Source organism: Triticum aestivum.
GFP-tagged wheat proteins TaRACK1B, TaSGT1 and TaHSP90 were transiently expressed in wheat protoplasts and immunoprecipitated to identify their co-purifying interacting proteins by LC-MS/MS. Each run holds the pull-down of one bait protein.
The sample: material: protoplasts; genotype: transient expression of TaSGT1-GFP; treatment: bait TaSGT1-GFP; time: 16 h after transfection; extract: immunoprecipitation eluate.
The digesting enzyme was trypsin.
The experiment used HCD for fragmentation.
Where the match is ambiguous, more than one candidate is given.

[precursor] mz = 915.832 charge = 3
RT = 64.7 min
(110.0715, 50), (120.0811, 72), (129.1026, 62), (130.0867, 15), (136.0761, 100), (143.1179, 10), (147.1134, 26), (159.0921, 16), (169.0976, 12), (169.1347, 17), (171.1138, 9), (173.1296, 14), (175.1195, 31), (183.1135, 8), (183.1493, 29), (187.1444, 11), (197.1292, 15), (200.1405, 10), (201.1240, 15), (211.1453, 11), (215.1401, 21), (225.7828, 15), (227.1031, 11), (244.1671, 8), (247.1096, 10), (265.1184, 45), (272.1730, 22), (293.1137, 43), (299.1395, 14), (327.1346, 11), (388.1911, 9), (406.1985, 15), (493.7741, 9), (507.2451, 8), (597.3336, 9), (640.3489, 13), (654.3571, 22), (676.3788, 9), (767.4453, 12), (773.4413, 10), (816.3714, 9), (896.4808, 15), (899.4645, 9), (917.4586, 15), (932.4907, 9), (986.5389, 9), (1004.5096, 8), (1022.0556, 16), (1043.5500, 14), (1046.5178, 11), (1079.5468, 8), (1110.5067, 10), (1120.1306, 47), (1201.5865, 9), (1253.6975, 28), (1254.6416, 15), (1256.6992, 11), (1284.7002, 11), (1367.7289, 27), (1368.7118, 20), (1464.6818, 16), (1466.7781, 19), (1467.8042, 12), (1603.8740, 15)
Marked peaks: 110.0715 (imm. H); 120.0811 (imm. F); 136.0761 (imm. Y); 143.1179 (internal IG-CO); 169.1347 (internal PV-CO); 171.1138 (internal IG); 175.1195 (y1+); 183.1493 (internal PI-CO); 187.1444 (internal LT-CO); 197.1292 (internal PV); 211.1453 (internal PI); 215.1401 (internal LT); 227.1031 (internal EP); 265.1184 (a2+); 272.1730 (y2+); 293.1137 (b2+); 388.1911 (b3-H2O+); 406.1985 (b3+); 507.2451 (b4+); 597.3336 (y5+); 640.3489 (b12++); 654.3571 (y6+); 767.4453 (y7+); 896.4808 (y8+); 1022.0556 (y19++); 1043.5500 (y9+); 1120.1306 (y21++); 1253.6975 (y11+); 1367.7289 (y12+); 1466.7781 (y13+); 1603.8740 (y14+)
Peptide: EYLTPVGPTALHVNPIFEIGPVEPR
Assignment confidence: 90%
Other candidates: -
Chemical formula: C128H197N31O36; Monoisotopic mass: 2744.4538 Da; Intensity explained: 63%; Order taken from the database: E1-Y2, P5-V6, G7-L11, P15-I16, P21-E23